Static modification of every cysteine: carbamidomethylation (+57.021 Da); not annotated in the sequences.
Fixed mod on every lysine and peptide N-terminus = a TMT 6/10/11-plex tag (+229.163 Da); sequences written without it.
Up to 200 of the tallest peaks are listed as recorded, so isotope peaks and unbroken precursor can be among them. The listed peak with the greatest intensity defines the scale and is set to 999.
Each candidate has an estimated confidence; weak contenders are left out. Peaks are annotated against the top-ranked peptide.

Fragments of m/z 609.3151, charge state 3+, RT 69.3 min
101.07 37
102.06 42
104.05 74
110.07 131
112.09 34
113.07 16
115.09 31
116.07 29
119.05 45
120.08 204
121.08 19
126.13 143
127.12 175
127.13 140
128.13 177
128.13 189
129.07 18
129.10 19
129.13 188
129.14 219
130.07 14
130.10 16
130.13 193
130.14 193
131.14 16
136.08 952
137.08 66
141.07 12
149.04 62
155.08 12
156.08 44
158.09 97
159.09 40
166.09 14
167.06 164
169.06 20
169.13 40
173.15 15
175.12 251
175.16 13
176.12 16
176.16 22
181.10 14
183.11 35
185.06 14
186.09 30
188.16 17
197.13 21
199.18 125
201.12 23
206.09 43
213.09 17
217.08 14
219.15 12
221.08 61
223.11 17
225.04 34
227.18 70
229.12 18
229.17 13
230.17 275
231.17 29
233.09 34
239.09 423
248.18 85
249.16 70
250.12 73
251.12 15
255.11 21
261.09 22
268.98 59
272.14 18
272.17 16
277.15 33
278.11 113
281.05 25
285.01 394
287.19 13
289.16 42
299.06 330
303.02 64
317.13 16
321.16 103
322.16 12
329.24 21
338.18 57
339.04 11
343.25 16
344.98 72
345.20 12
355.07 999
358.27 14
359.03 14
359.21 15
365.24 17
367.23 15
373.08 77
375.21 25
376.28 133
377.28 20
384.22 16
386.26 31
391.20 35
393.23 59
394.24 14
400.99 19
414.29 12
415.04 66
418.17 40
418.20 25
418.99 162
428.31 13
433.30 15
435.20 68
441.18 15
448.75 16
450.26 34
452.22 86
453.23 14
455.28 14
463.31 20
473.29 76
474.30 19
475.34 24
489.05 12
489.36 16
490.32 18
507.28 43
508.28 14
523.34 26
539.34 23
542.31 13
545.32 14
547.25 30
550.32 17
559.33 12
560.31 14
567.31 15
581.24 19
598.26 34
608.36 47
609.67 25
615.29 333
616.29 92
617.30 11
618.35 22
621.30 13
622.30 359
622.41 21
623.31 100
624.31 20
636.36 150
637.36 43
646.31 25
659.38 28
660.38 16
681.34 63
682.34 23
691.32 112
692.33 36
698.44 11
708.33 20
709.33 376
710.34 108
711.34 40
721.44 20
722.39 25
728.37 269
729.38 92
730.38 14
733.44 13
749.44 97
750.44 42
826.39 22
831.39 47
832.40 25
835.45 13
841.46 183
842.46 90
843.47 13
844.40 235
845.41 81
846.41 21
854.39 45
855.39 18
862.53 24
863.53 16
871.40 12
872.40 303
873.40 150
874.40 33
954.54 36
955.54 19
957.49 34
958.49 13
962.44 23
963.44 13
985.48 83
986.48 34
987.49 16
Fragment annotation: 136.08 Y immonium; 709.33 b5; 622.30 b4; 615.29 y4; 872.40 b6; 230.17 cleaved tag; 728.37 y5; 175.12 y1; 844.40 a6; 129.14 reporter; 130.13 reporter; 130.14 reporter; 128.13 reporter; 129.13 reporter; 841.46 y6; 128.13 reporter; 127.12 reporter; 873.40 b6 isotope; 126.13 reporter; 127.13 reporter; 691.32 b5-H2O; 710.34 b5 isotope; 321.16 y2-NH3; 623.31 b4 isotope; 158.09 y1-NH3; 616.29 y4 isotope; 729.38 y5 isotope; 842.46 y6 isotope; 452.22 y3; 985.48 b7; 845.41 a6 isotope; 435.20 y3-NH3; 137.08 Y immonium isotope; 681.34 a5; 393.23 b1; 338.18 y2; 854.39 b6-H2O; 507.28 b3; 711.34 b5 2nd isotope; 954.54 y7; 692.33 b5-H2O isotope; 391.20 internal-LYN; 986.48 b7 isotope; 112.09 R-NH3 immonium; 450.26 b2; 957.49 a7; 598.26 y4-NH3; 874.40 b6 2nd isotope; 231.17 cleaved tag isotope; 682.34 a5 isotope; 846.41 a6 2nd isotope; 624.31 b4 2nd isotope; 955.54 y7 isotope; 855.39 b6-H2O isotope; 365.24 a1; 131.14 reporter; 176.12 y1 isotope; 987.49 b7 2nd isotope; 441.18 internal-YNY; 508.28 b3 isotope; 453.23 y3 isotope; 394.24 b1 isotope; 730.38 y5 2nd isotope; 958.49 a7 isotope; 843.47 y6 2nd isotope; 322.16 y2-NH3 isotope; 617.30 y4 2nd isotope
Peptide call: YGGDSYIILYNYR
Estimated confidence: 99%
Alternative assignments: none
Modifications: only the fixed ones | Formula: C83[13C]4H125N18[15N]O24 | Calculated mass: 1824.9249 Da | Precursor error: -0.8 ppm | Bond coverage: 12 of 12 | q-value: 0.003 | Peptide ends: one end was not made by the enzyme | Residues whose order the peaks leave open: none

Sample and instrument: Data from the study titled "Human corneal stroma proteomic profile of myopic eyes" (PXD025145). The biological material was derived from Homo sapiens. Experimental condition: run type: fraction series; material: corneal stroma tissue (surgical lenticule); clinical group: myopia; tmt channels: low myopia (3 pools) and high myopia (3 pools); fraction: fraction 8. The digesting enzyme was trypsin. For these measurements the instrument was Q Exactive and fragmentation was done by HCD.